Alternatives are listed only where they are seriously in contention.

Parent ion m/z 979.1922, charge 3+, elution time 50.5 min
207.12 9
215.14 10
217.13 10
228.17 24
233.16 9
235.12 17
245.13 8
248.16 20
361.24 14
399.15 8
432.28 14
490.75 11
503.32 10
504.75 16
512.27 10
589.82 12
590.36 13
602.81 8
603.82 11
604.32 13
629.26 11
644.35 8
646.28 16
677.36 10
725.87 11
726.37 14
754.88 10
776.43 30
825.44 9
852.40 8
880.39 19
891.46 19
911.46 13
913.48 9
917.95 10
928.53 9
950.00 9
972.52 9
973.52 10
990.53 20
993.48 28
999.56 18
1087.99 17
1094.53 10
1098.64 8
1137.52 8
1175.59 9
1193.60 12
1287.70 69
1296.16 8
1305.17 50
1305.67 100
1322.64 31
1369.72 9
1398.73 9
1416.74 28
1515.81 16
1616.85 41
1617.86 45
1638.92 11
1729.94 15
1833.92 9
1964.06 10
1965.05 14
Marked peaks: 248.16 y2 +TK; 361.24 y3 +L; 432.28 y4 +A; 503.32 y5 +A; 776.43 y7 +WS; 891.46 y8 +D; 990.53 y9 +V; 1287.70 y12 +PTV; 644.35 y12++; 1416.74 y13 +E; 1515.81 y14 +V; 1616.85 y15 +T; 1729.94 y16 +I; 1964.06 y18 +PH; 1305.17 y24++; 972.52 b9; 603.82 b11++ +PH; 973.52 b18++; 1398.73 y13-H2O; 1296.16 y24-H2O++; 512.27 internal-PTVVD; 646.28 internal-PFTDAN; 677.36 internal-PHITVE; 604.32 b11++ 13C; 1305.67 y24++ 13C; 1617.86 y15 13C; 1965.05 y18 13C
Matches:
1. VVKPFTDANPHITVEPTVVDWSAALTK 99%
Modifications: none
Molecular formula: C135H211N33O40
Bond coverage: 14 of 26
Neutral mass: 2934.555 Da
Order not shown by the fragments: V1-K3, P4-N9, P10-H11, P16-V18, W21-S22, T26-K27

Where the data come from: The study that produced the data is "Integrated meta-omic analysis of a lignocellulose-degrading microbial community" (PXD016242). Conditions of this sample: organism: SEM1b microbial consortium (Ruminiclostridium thermocellum, Coprothermobacter proteolyticus, Methanothermobacter thermautotrophicus and others); material: cells from culture; medium: spruce cellulose medium; time: 23 h. The proteins were cleaved with trypsin. MS/MS on Q Exactive, fragmentation by HCD.